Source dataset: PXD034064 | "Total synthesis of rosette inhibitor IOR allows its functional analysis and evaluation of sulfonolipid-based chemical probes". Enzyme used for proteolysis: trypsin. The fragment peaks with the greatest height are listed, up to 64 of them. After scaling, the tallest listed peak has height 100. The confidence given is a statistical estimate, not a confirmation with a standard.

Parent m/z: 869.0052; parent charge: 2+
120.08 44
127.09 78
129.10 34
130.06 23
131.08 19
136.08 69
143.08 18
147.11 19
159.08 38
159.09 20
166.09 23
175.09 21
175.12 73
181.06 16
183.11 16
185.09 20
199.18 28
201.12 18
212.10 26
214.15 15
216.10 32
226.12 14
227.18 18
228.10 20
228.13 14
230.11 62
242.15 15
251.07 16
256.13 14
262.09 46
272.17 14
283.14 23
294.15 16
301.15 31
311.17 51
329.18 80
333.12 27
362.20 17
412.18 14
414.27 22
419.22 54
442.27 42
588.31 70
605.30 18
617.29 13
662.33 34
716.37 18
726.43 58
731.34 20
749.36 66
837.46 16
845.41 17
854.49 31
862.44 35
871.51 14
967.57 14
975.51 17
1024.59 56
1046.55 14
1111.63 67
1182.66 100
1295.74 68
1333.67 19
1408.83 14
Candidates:
1. LSQIIASGIQPVQNLR (99%)
Chemical formula: C76H133N23O23
Intensity explained: 37%
Cleavages seen: 10 of 15
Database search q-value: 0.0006
Precursor neutral mass: 1735.996 Da
Residues whose order the peaks leave open: L1-S2, P11-L15
Assignments: {"1182.66": "y_11+", "329.18": "b_3+", "175.12": "y_1+", "1295.74": "y_12+", "1111.63": "y_10+", "726.43": "y_6+", "1024.59": "y_9+", "311.17": "b_3-H2O+", "442.27": "b_4+", "216.10": "int(ASG)", "854.49": "y_7+", "414.27": "a_4+", "201.12": "b_2+", "183.11": "b_2-H2O+", "837.46": "y_7-NH3+", "967.57": "y_8+", "1408.83": "y_13+"}